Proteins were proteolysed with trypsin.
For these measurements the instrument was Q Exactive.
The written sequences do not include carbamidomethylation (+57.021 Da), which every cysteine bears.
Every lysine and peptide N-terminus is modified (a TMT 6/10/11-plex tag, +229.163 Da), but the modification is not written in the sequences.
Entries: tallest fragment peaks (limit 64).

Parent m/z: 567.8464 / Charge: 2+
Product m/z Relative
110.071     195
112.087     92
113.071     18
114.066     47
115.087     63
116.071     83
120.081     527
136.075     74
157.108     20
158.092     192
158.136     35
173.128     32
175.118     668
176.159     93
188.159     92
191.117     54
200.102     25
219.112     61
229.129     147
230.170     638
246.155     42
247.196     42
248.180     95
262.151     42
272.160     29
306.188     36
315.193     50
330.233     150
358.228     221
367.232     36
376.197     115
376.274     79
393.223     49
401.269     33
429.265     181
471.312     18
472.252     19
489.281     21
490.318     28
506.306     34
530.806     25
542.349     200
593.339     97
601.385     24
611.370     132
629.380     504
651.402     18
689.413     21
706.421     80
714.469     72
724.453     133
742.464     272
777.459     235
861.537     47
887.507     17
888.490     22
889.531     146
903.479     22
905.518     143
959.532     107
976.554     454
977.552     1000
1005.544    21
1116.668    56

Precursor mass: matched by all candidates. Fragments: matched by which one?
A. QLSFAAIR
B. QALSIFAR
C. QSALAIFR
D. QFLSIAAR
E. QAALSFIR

Best fit: B

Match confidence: 99%
Interpreted peaks:
immonium R-NH3 112.087
immonium F 120.081
y1-H2O 157.108
y1-NH3 158.092
y1 175.118
int FA-CO 191.117
int FA 219.112
y2-NH3 229.129
cleaved tag 230.170
y2 246.155
int ALS 272.160
a1 330.233
b1 358.228
y3-NH3 376.197
y3 393.223
a2 401.269
b2 429.265
y4-NH3 489.281
y4 506.306
b3 542.349
y5 593.339
a4 601.385
b4-H2O 611.370
b4 629.380
y6 706.421
a5 714.469
b5-H2O 724.453
b5 742.464
y7 777.459
a6 861.537
b6 889.531